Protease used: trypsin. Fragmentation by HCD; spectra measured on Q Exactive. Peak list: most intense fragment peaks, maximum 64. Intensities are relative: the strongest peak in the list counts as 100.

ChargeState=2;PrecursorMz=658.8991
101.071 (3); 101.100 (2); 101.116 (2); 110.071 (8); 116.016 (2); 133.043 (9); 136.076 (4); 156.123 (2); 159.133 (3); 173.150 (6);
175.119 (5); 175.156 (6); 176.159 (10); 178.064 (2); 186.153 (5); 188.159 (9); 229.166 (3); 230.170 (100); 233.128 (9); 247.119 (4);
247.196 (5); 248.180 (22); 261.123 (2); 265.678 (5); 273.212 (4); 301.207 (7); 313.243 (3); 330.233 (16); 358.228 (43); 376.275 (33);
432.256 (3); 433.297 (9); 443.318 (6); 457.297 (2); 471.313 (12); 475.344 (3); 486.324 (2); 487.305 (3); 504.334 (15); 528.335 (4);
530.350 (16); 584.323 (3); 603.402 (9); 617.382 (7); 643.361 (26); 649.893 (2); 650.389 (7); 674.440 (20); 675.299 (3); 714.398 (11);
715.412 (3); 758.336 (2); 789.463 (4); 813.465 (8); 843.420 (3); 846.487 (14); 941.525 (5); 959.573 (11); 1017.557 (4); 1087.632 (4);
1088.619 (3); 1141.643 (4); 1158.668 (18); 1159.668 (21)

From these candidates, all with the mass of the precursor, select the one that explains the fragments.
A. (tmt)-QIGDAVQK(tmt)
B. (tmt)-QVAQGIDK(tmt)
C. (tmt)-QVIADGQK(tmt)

(tmt)-QIGDAVQK(tmt), candidate A. Matches (b and y ions) = 14 for A, 7 for B and 7 for C.

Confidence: 0.99
What each peak is:
y1 376.28
y2 504.33
y3 603.40
y4 674.44
y5 789.46
y6 846.49
y7 959.57
b1 358.23
b2 471.31
b3 528.34
b4 643.36
b5 714.40
b6 813.47
b7 941.53
y2-H2O 486.32
y2-NH3 487.31
a1 330.23
a2 443.32
prec-H2O++ 649.89
prec-NH3++ 650.39
immonium Q 101.07
intact tag 230.17